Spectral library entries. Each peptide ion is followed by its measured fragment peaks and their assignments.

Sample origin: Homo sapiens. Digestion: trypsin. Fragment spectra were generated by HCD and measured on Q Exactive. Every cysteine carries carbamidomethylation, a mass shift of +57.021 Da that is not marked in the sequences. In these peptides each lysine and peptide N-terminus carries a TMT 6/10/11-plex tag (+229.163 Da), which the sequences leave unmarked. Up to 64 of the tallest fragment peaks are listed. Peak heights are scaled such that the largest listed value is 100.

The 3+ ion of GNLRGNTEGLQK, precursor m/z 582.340
m/z 136.08, Int. 8
m/z 173.15, Int. 9
m/z 175.12, Int. 4
m/z 176.16, Int. 4
m/z 188.16, Int. 9
m/z 221.16, Int. 5
m/z 230.17, Int. 87 = whole tag
m/z 248.18, Int. 25
m/z 287.19, Int. 3 = b1
m/z 372.74, Int. 4
m/z 376.28, Int. 46 = y1
m/z 401.23, Int. 19 = b2
m/z 447.31, Int. 4
m/z 457.77, Int. 9
m/z 486.32, Int. 13 = a3
m/z 487.31, Int. 12 = y2-NH3
m/z 504.33, Int. 36 = y2
m/z 514.32, Int. 13 = b3
m/z 522.29, Int. 5
m/z 531.35, Int. 4
m/z 536.29, Int. 17 = b8(2+)
m/z 547.29, Int. 8
m/z 564.80, Int. 10 = b9(2+)
m/z 567.67, Int. 11
m/z 576.34, Int. 8 = parent-H2O(3+)
m/z 576.67, Int. 15 = parent-NH3(3+)
m/z 599.82, Int. 12
m/z 607.34, Int. 15 = y9-H2O(2+)
m/z 617.42, Int. 5 = y3
m/z 621.34, Int. 15 = b10(2+)
m/z 653.40, Int. 13 = b4-NH3
m/z 674.44, Int. 42 = y4
m/z 685.37, Int. 8 = b11(2+)
m/z 685.87, Int. 11 = b11(2+) iso1
m/z 694.38, Int. 24
m/z 710.42, Int. 13 = b5-NH3
m/z 758.43, Int. 4
m/z 758.93, Int. 9
m/z 778.93, Int. 8
m/z 785.43, Int. 3
m/z 786.43, Int. 7
m/z 786.94, Int. 14
m/z 793.94, Int. 13
m/z 794.45, Int. 34
m/z 794.95, Int. 42
m/z 795.38, Int. 4
m/z 795.45, Int. 100
m/z 803.48, Int. 8 = y5
m/z 824.46, Int. 11 = b6-NH3
m/z 897.51, Int. 3
m/z 925.51, Int. 4 = b7-NH3
m/z 1008.54, Int. 10
m/z 1075.60, Int. 4 = y8
m/z 1111.57, Int. 5 = b9-NH3
m/z 1129.61, Int. 3
m/z 1213.69, Int. 10 = y9-H2O
m/z 1241.68, Int. 3 = b10
m/z 1242.68, Int. 5 = b10 iso1
m/z 1269.69, Int. 3
m/z 1369.75, Int. 4 = b11
m/z 1431.77, Int. 4
m/z 1434.77, Int. 13
m/z 1614.27, Int. 4
m/z 1767.73, Int. 3
Certainty: confident, 99%

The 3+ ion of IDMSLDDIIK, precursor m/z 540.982
m/z 120.08, Int. 4
m/z 159.09, Int. 1
m/z 173.13, Int. 4 = internal SL-CO
m/z 173.15, Int. 1
m/z 183.11, Int. 2 = internal SL-H2O
m/z 185.06, Int. 1
m/z 188.16, Int. 1
m/z 199.18, Int. 1
m/z 201.12, Int. 11 = internal SL
m/z 203.07, Int. 1 = internal DD-CO
m/z 229.12, Int. 5 = internal LD
m/z 230.17, Int. 31 = whole tag
m/z 231.06, Int. 2 = internal DD
m/z 248.18, Int. 4
m/z 292.68, Int. 2
m/z 315.26, Int. 9 = a1
m/z 316.15, Int. 1 = internal SLD
m/z 329.68, Int. 5
m/z 331.25, Int. 1
m/z 335.24, Int. 1
m/z 343.25, Int. 11 = b1
m/z 344.15, Int. 5 = internal LDD
m/z 348.20, Int. 1
m/z 359.25, Int. 2 = y1-NH3
m/z 360.28, Int. 2
m/z 372.22, Int. 2
m/z 375.27, Int. 5
m/z 376.28, Int. 90 = y1
m/z 386.26, Int. 2
m/z 386.30, Int. 1
m/z 392.73, Int. 1
m/z 447.31, Int. 2
m/z 454.24, Int. 3
m/z 457.28, Int. 3
m/z 458.28, Int. 50 = b2
m/z 488.36, Int. 5
m/z 489.36, Int. 100 = y2
m/z 561.33, Int. 5 = a3
m/z 576.36, Int. 1
m/z 589.32, Int. 25 = b3
m/z 602.44, Int. 8 = y3
m/z 632.37, Int. 1
m/z 646.34, Int. 1
m/z 648.36, Int. 7 = a4
m/z 658.34, Int. 26 = b4-H2O
m/z 658.40, Int. 2
m/z 675.35, Int. 1
m/z 676.35, Int. 48 = b4
m/z 717.47, Int. 7 = y4
m/z 761.44, Int. 5 = a5
m/z 771.43, Int. 1 = b5-H2O
m/z 789.43, Int. 6 = b5
m/z 832.49, Int. 4 = y5
m/z 904.47, Int. 14 = b6
m/z 932.21, Int. 1
m/z 947.51, Int. 4
m/z 1001.48, Int. 1 = b7-H2O
m/z 1018.49, Int. 1
m/z 1019.49, Int. 55 = b7
m/z 1087.18, Int. 1
m/z 1132.57, Int. 2 = b8
m/z 1177.80, Int. 1
m/z 1363.18, Int. 2
m/z 1447.88, Int. 1
Certainty: confident, 99%

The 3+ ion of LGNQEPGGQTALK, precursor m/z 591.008
m/z 145.10, Int. 5 = internal TA-CO
m/z 155.08, Int. 16 = internal PG
m/z 173.09, Int. 2 = internal TA
m/z 184.11, Int. 2
m/z 186.09, Int. 4 = internal GQ
m/z 209.09, Int. 4
m/z 212.10, Int. 16 = internal PGG
m/z 226.08, Int. 4
m/z 229.13, Int. 20
m/z 230.17, Int. 33 = whole tag
m/z 240.13, Int. 2
m/z 241.08, Int. 2
m/z 243.11, Int. 4 = internal NQ
m/z 248.18, Int. 6
m/z 257.66, Int. 6
m/z 266.18, Int. 5
m/z 269.12, Int. 5
m/z 295.14, Int. 6
m/z 312.17, Int. 6
m/z 315.26, Int. 7 = a1
m/z 332.19, Int. 6
m/z 340.16, Int. 27 = internal PGGQ
m/z 343.25, Int. 24 = b1
m/z 375.27, Int. 4
m/z 376.28, Int. 75 = y1
m/z 377.24, Int. 2
m/z 394.71, Int. 2
m/z 400.28, Int. 16 = b2
m/z 406.17, Int. 5
m/z 417.30, Int. 2
m/z 423.20, Int. 7
m/z 454.24, Int. 3
m/z 486.32, Int. 8 = a3
m/z 488.36, Int. 3
m/z 489.36, Int. 77 = y2
m/z 500.80, Int. 6 = y8(2+)
m/z 508.26, Int. 5
m/z 514.32, Int. 38 = b3
m/z 531.34, Int. 24
m/z 560.40, Int. 43 = y3
m/z 614.38, Int. 27 = a4
m/z 625.35, Int. 4 = b4-NH3
m/z 642.38, Int. 58 = b4
m/z 643.43, Int. 2 = y4-H2O
m/z 661.44, Int. 38 = y4
m/z 673.44, Int. 6
m/z 697.31, Int. 4
m/z 726.40, Int. 4
m/z 743.42, Int. 43 = a5
m/z 754.39, Int. 7 = b5-NH3
m/z 770.42, Int. 5
m/z 771.42, Int. 100 = b5
m/z 789.50, Int. 5 = y5
m/z 810.40, Int. 7
m/z 846.52, Int. 5 = y6
m/z 885.53, Int. 4 = y7-H2O
m/z 886.52, Int. 4 = y7-NH3
m/z 903.54, Int. 10 = y7
m/z 925.49, Int. 6 = b7
m/z 980.50, Int. 2
m/z 982.50, Int. 8
m/z 982.60, Int. 2
m/z 1000.60, Int. 11 = y8
m/z 1067.53, Int. 5
Certainty: confident, 99%